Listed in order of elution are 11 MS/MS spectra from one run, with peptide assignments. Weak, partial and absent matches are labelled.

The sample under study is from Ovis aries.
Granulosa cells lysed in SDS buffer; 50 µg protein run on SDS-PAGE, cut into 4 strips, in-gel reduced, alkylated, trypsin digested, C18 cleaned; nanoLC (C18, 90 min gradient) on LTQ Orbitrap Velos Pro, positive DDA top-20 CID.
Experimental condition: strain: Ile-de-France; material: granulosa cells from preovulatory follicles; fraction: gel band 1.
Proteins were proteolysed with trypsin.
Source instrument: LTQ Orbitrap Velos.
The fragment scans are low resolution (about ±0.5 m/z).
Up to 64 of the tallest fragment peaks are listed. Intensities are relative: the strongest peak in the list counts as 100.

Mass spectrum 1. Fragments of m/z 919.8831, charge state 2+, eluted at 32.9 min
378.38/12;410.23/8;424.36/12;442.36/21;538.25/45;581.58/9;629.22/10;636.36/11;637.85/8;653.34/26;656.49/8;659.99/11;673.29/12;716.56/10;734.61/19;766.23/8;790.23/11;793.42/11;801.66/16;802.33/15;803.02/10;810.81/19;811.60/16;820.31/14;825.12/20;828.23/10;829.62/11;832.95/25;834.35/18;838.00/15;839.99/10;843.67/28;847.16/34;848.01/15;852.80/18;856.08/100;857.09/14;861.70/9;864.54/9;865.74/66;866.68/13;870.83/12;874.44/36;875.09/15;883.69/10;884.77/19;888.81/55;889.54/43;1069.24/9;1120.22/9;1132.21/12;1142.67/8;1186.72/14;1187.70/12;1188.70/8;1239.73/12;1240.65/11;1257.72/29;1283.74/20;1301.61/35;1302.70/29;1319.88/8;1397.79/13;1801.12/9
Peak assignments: 538.25 (y4); 889.54 (b8-NH3); 1301.61 (b11); 847.16 (b14++); 1302.70 (b11 13C); 653.34 (y5); 442.36 (b4); 802.33 (y6-H2O); 820.31 (y6); 1186.72 (b10); 1187.70 (b10 13C); 424.36 (b4-H2O); 378.38 (y3); 636.36 (y5-NH3)
ID: LAKEYEATLEDC(cam)C(cam)AK with a calcium ion in place of two protons (+37.947 Da) (unlocalised), high, 90%

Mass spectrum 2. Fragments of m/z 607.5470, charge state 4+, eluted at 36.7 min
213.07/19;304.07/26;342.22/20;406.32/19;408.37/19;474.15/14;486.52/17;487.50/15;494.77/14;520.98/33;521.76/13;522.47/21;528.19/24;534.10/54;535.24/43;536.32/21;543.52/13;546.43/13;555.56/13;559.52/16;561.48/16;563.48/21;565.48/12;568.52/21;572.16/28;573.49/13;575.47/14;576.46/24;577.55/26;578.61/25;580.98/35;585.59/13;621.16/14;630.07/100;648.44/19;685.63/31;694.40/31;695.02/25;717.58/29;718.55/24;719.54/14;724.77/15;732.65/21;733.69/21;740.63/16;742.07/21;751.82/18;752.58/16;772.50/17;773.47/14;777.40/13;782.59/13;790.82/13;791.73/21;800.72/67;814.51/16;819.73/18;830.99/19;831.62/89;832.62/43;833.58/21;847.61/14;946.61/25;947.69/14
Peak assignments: 630.07 (y12++); 580.98 (y11++); 520.98 (b9++); 694.40 (y13++); 946.61 (y9); 408.37 (b4-H2O); 406.32 (y4); 648.44 (y6); 772.50 (b7-H2O); 947.69 (y9 13C)
ID: AIKISYNPDEPSKPSNIESATK plus a calcium ion in place of two protons (+37.947 Da), site not determined, low, 40%

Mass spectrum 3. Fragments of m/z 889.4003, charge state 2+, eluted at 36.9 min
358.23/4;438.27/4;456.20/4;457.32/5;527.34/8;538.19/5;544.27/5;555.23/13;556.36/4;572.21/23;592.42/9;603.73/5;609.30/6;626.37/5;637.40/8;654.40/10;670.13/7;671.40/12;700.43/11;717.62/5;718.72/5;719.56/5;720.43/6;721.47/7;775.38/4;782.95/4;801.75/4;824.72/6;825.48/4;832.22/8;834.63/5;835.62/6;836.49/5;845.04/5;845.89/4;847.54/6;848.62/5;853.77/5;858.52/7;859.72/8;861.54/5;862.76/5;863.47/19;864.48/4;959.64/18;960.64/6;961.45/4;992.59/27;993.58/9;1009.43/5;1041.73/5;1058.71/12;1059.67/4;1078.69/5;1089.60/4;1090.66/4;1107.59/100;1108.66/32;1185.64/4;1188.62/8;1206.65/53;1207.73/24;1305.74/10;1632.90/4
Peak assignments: 1107.59 (y9); 1206.65 (y10); 1108.66 (y9 13C); 992.59 (y8); 1207.73 (y10 13C); 572.21 (b5); 863.47 (y7); 555.23 (b5-NH3); 671.40 (b6); 700.43 (y6); 654.40 (b6-NH3); 1305.74 (y11); 993.58 (y8 13C); 832.22 (y14++); 1188.62 (y10-H2O); 544.27 (a5); 864.48 (y7 13C); 1089.60 (y9-H2O); 456.20 (b4-NH3); 556.36 (b5-NH3 13C)
ID: DNENVVN(deam)EYSSHLEK, high, 95%
Explained intensity: 60%; Bond coverage: 7 of 14

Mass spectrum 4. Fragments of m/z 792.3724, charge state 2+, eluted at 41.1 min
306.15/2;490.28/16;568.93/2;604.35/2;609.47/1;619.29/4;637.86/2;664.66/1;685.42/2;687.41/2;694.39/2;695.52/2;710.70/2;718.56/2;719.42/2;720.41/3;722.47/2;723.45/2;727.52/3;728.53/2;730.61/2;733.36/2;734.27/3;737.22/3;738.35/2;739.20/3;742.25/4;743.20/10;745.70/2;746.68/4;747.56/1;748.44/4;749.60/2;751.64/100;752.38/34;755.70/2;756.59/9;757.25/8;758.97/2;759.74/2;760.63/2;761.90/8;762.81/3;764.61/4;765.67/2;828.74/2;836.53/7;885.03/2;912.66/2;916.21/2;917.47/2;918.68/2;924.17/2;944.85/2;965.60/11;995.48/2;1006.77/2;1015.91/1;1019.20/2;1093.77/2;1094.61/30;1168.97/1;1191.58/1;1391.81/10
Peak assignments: 1094.61 (b11); 490.28 (y4); 965.60 (b10); 1391.81 (b14); 757.25 (y14++); 836.53 (b9); 619.29 (y5); 748.44 (y6); 720.41 (b8-NH3); 306.15 (y2); 749.60 (y6 13C)
ID: AVTEGAHAVEEPSIC(pam), high, 90%
Explained intensity: 27%; Bond coverage: 6 of 14

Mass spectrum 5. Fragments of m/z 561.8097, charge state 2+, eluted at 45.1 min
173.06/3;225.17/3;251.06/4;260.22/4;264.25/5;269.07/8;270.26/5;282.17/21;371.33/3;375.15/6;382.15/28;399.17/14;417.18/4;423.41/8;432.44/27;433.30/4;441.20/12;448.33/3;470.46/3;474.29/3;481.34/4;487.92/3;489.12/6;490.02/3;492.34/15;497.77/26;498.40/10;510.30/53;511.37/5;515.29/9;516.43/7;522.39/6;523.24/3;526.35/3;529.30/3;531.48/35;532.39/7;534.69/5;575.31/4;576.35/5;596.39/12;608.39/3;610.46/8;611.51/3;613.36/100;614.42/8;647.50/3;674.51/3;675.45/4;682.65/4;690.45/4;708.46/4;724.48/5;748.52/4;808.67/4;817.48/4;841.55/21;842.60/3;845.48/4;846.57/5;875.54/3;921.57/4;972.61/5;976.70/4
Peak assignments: no ion series assigned
ID: unknown

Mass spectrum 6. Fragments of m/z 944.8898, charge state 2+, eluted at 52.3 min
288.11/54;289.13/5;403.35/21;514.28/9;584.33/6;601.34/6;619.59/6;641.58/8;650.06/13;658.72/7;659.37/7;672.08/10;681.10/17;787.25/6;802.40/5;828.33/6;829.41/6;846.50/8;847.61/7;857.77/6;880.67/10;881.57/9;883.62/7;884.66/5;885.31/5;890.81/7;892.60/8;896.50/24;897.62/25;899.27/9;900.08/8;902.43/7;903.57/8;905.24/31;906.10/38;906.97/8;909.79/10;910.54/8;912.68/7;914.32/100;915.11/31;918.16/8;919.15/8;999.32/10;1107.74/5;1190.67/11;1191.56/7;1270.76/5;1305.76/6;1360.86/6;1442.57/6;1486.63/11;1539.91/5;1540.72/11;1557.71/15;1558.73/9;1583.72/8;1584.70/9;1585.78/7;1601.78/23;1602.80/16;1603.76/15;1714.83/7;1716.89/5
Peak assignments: 288.11 (y2); 1601.78 (b14); 403.35 (y3); 681.10 (b6); 1602.80 (b14 13C); 1190.67 (y10-H2O); 1486.63 (b13); 909.79 (y15++); 1584.70 (b14-NH3); 514.28 (y4-H2O); 846.50 (y7); 1583.72 (b14-H2O); 1714.83 (b15); 1585.78 (b14-NH3 13C); 1305.76 (y11-NH3); 601.34 (y5-H2O); 619.59 (y5); 1107.74 (y9); 1270.76 (b11)
ID: ANNNDNTFNQVSEDLR with a calcium ion in place of two protons (+37.947 Da) (unlocalised), high, 90%

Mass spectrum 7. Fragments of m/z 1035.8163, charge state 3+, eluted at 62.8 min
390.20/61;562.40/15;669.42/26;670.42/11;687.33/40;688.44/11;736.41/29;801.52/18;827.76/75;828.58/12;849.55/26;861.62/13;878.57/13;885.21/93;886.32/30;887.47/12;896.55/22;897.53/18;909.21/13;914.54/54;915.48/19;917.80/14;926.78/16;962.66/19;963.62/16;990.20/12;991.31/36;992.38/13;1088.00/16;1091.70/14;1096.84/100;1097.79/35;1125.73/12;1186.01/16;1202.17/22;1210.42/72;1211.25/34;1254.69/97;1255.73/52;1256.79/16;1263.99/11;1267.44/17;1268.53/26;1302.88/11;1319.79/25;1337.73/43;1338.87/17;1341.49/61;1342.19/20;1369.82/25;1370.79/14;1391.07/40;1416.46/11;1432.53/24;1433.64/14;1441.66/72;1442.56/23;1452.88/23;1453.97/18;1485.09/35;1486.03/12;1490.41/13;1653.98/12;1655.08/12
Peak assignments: 1096.84 (y18++); 1254.69 (y10); 885.21 (y14++); 827.76 (y13++); 1210.42 (y20++); 1441.66 (y24++); 1341.49 (y22++); 390.20 (y3); 914.54 (b8); 1255.73 (y10 13C); 1337.73 (b12); 687.33 (b6); 1391.07 (y23++); 991.31 (y16++); 1485.09 (y25++); 736.41 (y6); 669.42 (b6-H2O or b12++); 849.55 (y7); 1369.82 (y11); 1319.79 (b12-H2O); 1452.88 (b13); 896.55 (b8-H2O); 915.48 (b8 13C); 962.66 (y8); 801.52 (b7); 1453.97 (b13 13C); 1338.87 (b12 13C); 926.78 (b16++); 1186.01 (b20++); 562.40 (y5); 1370.79 (y11 13C); 1091.70 (y9); 1655.08 (y13 13C); 1653.98 (y13); 1125.73 (b10); 688.44 (b6 13C)
ID: HSTVFDNLPNPDDRKDYELLC(pam)GDNTR, high, 85%
Explained intensity: 73%; Bond coverage: 18 of 25

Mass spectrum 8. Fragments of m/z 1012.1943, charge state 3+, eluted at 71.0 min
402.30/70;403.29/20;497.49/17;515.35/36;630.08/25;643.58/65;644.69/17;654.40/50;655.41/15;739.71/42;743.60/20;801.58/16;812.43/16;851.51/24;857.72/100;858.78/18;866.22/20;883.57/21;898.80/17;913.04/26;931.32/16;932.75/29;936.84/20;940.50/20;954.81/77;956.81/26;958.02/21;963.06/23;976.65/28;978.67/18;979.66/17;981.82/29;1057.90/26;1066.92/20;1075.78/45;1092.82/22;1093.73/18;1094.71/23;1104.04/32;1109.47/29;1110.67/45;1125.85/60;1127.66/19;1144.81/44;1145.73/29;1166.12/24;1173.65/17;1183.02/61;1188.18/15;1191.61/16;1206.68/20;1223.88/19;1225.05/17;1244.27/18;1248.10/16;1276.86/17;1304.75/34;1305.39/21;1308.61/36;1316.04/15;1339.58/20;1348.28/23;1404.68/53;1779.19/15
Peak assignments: 857.72 (y8); 954.81 (y18++); 402.30 (y4); 643.58 (y6); 1183.02 (y22++); 1125.85 (y21++); 1404.68 (y26++); 1110.67 (b10-NH3); 1144.81 (y11); 739.71 (y14++); 515.35 (y5); 1145.73 (y11 13C); 956.81 (y9); 1057.90 (y10); 403.29 (y4 13C); 1127.66 (b10); 858.78 (y8 13C); 644.69 (y6 13C); 497.49 (y5-H2O)
ID: QVLSNENTQLNSNN(deam)GYLSTVTIKIPASK, moderate, 75%; QVLSNENTQLNSN(deam)NGYLSTVTIKIPASK, very low, 10%
The peaks do not settle the modification site.

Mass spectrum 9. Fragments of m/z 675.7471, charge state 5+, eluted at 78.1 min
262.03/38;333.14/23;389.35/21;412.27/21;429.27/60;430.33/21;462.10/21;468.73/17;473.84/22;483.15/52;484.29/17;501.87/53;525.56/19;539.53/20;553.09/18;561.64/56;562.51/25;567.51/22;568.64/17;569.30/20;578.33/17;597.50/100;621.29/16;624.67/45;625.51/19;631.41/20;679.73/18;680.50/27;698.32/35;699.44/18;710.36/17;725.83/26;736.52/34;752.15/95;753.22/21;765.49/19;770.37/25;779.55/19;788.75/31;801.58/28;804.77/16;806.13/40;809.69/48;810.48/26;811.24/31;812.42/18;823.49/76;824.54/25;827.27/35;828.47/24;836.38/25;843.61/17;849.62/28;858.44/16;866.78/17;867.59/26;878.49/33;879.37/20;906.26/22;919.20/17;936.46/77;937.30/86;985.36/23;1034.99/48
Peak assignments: 597.50 (y12++); 752.15 (y15++); 936.46 (b16++); 823.49 (y8); 429.27 (y4); 501.87 (y15+++); 809.69 (y16++); 1034.99 (b18++); 624.67 (b16+++); 262.03 (b2); 736.52 (y7); 824.54 (y8 13C); 985.36 (b17++); 333.14 (b3); 631.41 (b11++); 843.61 (b14++)
ID: FNAPLFLSHPHFYNADPVLAEAVSGLHPNAK at M+1, moderate, 65%; FNAPLFLSHPHFYN(deam)ADPVLAEAVSGLHPNAK, very low, 30%
A deamidated peptide is hard to tell from a heavier isotope of the unmodified one.

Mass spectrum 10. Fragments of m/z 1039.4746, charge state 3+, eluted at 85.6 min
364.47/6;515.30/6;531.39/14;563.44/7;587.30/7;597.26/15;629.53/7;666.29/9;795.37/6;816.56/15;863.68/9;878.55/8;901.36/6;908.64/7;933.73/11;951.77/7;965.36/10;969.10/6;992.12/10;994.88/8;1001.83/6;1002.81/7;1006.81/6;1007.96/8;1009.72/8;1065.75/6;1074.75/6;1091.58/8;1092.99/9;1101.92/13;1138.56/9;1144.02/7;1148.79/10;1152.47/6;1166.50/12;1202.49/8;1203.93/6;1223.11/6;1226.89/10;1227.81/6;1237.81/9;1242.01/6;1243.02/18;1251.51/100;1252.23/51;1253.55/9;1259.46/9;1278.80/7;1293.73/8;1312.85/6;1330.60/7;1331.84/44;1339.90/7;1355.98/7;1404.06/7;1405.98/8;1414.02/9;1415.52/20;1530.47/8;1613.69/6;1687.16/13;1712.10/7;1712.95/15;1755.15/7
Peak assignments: 1251.51 (y22++); 1331.84 (y23++); 1415.52 (b25++); 1243.02 (y22-H2O++); 597.26 (b5-H2O); 531.39 (y4); 1687.16 (y14); 933.73 (y8); 1293.73 (b23++); 629.53 (y5-NH3); 1339.90 (y11); 1074.75 (b9)
ID: FGSYC(cam)PTTC(cam)GIADFLSN(deam)YQTSVDKDLR, low, 55%; FGSYC(cam)PTTC(cam)GIADFLSNYQ(deam)TSVDKDLR, very low, 20%
The peaks do not settle the modification site.

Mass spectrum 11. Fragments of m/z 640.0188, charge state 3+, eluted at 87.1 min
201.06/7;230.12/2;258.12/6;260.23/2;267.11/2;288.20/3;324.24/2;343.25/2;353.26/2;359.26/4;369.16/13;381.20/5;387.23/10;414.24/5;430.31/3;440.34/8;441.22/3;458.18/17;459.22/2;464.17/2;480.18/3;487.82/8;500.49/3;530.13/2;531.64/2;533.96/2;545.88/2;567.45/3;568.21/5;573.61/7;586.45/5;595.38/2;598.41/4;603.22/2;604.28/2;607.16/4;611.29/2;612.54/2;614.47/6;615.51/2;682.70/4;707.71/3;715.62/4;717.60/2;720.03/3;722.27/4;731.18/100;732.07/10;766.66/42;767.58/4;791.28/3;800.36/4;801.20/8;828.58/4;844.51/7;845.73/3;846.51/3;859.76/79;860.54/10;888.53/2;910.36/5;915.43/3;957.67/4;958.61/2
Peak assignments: 731.18 (y13++); 859.76 (y15++); 766.66 (y14++ or b14++); 458.18 (b4); 369.16 (b3-H2O or y3-H2O); 387.23 (y3 or b3); 440.34 (b4-H2O); 201.06 (b2); 614.47 (y5); 359.26 (a3); 828.58 (y7); 500.49 (y4); 441.22 (b4-H2O 13C); 459.22 (b4 13C); 615.51 (y5 13C)
ID: VTWAPPSSIELTNLLVR + a sodium ion in place of a proton (+21.982 Da) (site open), high, 90%